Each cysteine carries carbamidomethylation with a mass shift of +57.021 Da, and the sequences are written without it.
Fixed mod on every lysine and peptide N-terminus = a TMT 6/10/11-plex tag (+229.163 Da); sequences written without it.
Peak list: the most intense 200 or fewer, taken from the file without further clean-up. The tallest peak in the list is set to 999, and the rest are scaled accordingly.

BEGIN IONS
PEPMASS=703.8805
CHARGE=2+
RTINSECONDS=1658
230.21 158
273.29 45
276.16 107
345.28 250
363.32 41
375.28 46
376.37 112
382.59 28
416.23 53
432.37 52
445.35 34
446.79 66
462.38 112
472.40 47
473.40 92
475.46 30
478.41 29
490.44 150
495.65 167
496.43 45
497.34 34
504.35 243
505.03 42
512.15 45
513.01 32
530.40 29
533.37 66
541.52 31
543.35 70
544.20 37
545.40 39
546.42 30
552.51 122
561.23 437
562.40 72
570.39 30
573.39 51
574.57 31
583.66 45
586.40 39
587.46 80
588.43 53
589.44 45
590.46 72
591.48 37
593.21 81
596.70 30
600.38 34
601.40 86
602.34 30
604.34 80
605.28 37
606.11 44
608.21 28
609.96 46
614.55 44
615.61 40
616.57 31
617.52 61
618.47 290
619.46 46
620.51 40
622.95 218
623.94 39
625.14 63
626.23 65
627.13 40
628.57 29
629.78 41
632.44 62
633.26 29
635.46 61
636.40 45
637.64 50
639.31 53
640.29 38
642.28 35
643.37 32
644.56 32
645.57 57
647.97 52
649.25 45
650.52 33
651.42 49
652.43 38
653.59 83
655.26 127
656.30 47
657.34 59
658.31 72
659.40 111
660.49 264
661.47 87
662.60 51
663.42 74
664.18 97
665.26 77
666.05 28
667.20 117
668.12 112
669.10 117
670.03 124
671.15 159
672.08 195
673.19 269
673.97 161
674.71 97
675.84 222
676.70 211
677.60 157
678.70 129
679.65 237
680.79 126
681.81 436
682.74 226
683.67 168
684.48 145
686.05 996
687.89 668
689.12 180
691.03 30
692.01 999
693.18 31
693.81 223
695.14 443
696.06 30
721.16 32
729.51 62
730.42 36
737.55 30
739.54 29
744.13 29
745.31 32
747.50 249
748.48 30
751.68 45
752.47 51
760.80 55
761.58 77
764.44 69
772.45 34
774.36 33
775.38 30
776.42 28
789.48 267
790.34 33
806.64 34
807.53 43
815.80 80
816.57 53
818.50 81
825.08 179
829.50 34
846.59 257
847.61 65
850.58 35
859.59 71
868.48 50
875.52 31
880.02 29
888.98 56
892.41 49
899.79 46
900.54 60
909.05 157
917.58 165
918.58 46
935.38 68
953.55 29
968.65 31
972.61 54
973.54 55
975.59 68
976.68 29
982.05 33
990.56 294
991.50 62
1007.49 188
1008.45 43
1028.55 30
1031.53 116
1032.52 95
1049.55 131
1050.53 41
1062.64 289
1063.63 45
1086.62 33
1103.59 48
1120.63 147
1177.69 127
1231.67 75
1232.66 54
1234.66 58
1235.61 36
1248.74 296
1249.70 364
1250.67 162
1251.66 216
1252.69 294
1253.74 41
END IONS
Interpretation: DSEVEQNK (almost certain)
Calculated monoisotopic mass: 1405.7455 Da
Precursor error: +0.7 ppm
Share of listed intensity explained: 22%
Bond coverage: 7 of 7
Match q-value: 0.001
Organism: Mus musculus
Order not shown by the fragments: none
Assignments:
376.37  y_1 +K
490.44  y_2 +N
618.47  y_3 +Q
747.50  y_4 +E
846.59  y_5 +V
975.59  y_6 +E
1062.64  y_7 +S
345.28  b_1 +D
432.37  b_2 +S
561.23  b_3 +E
660.49  b_4 +V
789.48  b_5 +E
917.58  b_6 +Q
1031.53  b_7 +N
472.40  y_2-H2O
473.40  y_2-NH3
601.40  y_3-NH3
729.51  y_4-H2O
543.35  b_3-H2O
900.54  b_6-NH3
533.37  a_3
695.14  prec-H2O++
562.40  b_3 isotope
602.34  y_3-NH3 isotope
619.46  y_3 isotope
661.47  b_4 isotope
748.48  y_4 isotope
790.34  b_5 isotope
847.61  y_5 isotope
918.58  b_6 isotope
976.68  y_6 isotope
1032.52  b_7 isotope
1063.63  y_7 isotope

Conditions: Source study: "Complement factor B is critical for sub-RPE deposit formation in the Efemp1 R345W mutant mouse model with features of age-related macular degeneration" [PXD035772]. The origin of the sample is Mus musculus. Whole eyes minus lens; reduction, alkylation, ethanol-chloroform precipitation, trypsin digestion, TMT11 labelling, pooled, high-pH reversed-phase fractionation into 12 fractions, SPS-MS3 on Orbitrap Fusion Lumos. Enzymatic digestion was performed using trypsin. Fragmentation by CID; spectra measured on Orbitrap Fusion Lumos. Expect fragment mass errors of up to 0.5 m/z.